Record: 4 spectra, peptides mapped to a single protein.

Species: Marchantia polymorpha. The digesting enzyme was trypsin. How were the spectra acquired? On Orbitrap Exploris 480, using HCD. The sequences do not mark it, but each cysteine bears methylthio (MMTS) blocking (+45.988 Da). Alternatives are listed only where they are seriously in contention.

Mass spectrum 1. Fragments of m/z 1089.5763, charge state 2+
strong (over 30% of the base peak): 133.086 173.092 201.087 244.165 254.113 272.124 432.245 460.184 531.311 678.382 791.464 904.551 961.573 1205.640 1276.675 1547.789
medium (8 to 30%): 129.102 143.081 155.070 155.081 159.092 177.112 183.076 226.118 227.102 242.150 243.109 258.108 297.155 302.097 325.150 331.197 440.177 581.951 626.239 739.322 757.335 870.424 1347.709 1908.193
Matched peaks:
y2	244.165
y3	331.197
y4	432.245
y5	531.311
y6	678.382
y7	791.464
y8	904.551
y9	961.573
y11	1205.640
y12	1276.675
y13	1347.709
y15	1547.789
y1-H2O	129.102
int(AA)	143.081
int(EA-CO)	173.092
int(EA-H2O)	183.076
int(EA)	201.087
int(EAA-H2O)	254.113
int(AAD)	258.108
int(EAA)	272.124
int(DEG)	302.097
ID: SLFGLLEAAADEGLLFVTSPK, 90%

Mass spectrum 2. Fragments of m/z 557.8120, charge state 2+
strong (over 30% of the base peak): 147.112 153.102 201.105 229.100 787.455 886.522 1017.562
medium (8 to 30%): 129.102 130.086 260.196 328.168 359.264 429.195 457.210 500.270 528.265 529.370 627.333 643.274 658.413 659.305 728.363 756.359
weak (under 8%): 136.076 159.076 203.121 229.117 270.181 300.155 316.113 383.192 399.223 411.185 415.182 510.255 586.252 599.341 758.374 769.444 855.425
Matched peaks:
y1	147.112
y2	260.196
y3	359.264
y5	529.370
y6	658.413
y7	787.455
y8	886.522
y9	1017.562
b2	229.100
b3	328.168
b4	457.210
b5	586.252
b6	643.274
b7	756.359
b8	855.425
y1-H2O	129.102
y1-NH3	130.086
y7-H2O	769.444
a2	201.105
a7	728.363
int(VE)	229.117
int(GLV)	270.181
int(EGL)	300.155
int(EEG)	316.113
int(EGLV)	399.223
int(VEEG)	415.182
int(EEGL)	429.195
ID: PMVEEGLVIK, 99%

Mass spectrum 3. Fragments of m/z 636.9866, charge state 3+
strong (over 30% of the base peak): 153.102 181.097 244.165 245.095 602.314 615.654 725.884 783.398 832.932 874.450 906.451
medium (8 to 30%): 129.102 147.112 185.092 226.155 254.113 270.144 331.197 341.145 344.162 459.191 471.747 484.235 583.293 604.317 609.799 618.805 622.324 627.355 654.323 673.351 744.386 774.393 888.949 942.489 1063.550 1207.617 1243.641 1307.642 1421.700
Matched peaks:
y1	147.112
y2	244.165
y3	331.197
y6	602.314
y7	673.351
y8	744.386
y10	942.489
y10 2+	471.747
y13 2+	604.317
y15 2+	725.884
y16 2+	783.398
y17 2+	832.932
y18 2+	906.451
b2	245.095
b3	344.162
b4	459.191
b9 2+	484.235
b12 2+	618.805
b13	1307.642
b13 2+	654.323
y1-H2O	129.102
y2-H2O	226.155
y16-H2O 2+	774.393
y18-CH4SO 2+	874.450
b2-CH4SO	181.097
b12-H2O 2+	609.799
b13-CH4SO	1243.641
parent-CH4SO 3+	615.654
int(PS)	185.092
int(APT)	270.144
ID: PM[+15.9949]VDSRPPAPTAAPSSSPK, 98%

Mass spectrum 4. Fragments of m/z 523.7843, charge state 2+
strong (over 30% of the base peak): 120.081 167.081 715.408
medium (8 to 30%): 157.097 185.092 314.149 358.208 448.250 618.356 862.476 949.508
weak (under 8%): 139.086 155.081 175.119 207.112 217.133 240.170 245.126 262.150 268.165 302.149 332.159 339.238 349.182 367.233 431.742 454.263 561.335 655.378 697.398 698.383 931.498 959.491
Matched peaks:
y1	175.119
y2	262.150
y3	349.182
y4	448.250
y5	561.335
y6	618.356
y7	715.408
y7 2+	358.208
y8	862.476
y8 2+	431.742
y9	949.508
b2	185.092
b3	332.159
b7	698.383
y2-NH3	245.126
y7-H2O	697.398
y9-H2O	931.498
b2-H2O	167.081
b3-H2O	314.149
a2	157.097
int(PG)	155.081
int(PGI)	268.165
int(FPG)	302.149
int(PGIV)	367.233
int(PGIVS)	454.263
immonium F	120.081
ID: PSFPGIVSSR, 99%

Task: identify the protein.
Lipoyl-binding domain-containing protein (AXG93_2210s1080, A0A176VWN7).

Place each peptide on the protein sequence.
PMVDSRPPAPTAAPSSSPK (150-168), SLFGLLEAAADEGLLFVTSPK (185-205), PMVEEGLVIK (222-231), PSFPGIVSSR (278-287).

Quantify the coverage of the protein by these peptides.
That is 60 of 292 residues, so 21%.